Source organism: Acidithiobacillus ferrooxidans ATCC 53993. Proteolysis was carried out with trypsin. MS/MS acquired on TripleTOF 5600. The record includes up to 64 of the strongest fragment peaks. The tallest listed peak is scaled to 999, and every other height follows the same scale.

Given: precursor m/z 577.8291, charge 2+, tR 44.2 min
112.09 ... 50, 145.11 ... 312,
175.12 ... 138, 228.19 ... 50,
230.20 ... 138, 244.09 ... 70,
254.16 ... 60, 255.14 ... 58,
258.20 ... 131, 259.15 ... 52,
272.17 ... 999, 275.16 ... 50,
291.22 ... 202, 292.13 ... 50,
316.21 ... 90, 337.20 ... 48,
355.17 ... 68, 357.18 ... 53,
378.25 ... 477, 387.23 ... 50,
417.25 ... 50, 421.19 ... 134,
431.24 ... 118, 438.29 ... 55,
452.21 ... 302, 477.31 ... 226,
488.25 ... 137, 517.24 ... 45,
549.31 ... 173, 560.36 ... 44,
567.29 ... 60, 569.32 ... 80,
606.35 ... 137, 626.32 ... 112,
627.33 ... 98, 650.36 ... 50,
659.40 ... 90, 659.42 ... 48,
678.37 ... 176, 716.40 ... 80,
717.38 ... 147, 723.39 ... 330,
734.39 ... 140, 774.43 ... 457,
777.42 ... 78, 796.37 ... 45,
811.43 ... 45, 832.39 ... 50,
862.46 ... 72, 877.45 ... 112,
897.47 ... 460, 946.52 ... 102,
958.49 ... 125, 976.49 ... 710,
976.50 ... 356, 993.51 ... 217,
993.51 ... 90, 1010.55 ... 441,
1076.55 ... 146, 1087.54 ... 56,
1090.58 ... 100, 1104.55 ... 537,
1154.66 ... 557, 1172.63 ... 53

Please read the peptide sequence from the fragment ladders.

The precursor appears at m/z 577.8291 with charge 2+; its neutral mass is 1153.644 Da.

y ladder, starting at 19.018 for water plus a proton, read from the C-terminus:
y1 291.22: +272.20 = K(+144.10)
y2 378.25: +87.03 = S
y3 477.31: +99.06 = V
y4 606.35: +129.04 = E
y6 897.47: +291.12 = perhaps Q + Y (order unknown)
Between the last y ion and the whole peptide (MH+): 257.18 = L/I with the terminal +144.10

With a proton (1.007) as the starting point, the b ladder from the N-terminus reads:
b1 258.20: +257.19 = L/I with the terminal +144.10
b3 549.31: +291.11 = perhaps Q + Y (order unknown)
b4 678.37: +129.06 = E
b5 777.42: +99.05 = V
Last b ion to whole peptide (MH+, less water): 359.22 = perhaps K(+144.10) + S (order unknown)

Putting the steps together: (itraq4)-L<291.11>EVSK(itraq4). This is not a full sequence. L = Leu or Ile.

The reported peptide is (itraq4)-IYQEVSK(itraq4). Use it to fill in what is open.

YQ weighs 291.122, for the gap of 291.11.
The peptide's calculated mass is 1153.659 Da.

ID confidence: 99%
Annotated peaks: y1 = 291.22, y2 = 378.25, y3 = 477.31, y4 = 606.35, y6 = 897.47, b1 = 258.20, b3 = 549.31, b4 = 678.37, b5 = 777.42, y5-H2O = 716.40, y5-NH3 = 717.38, a1 = 230.20, parent-NH3++ = 569.32, parent = 1154.66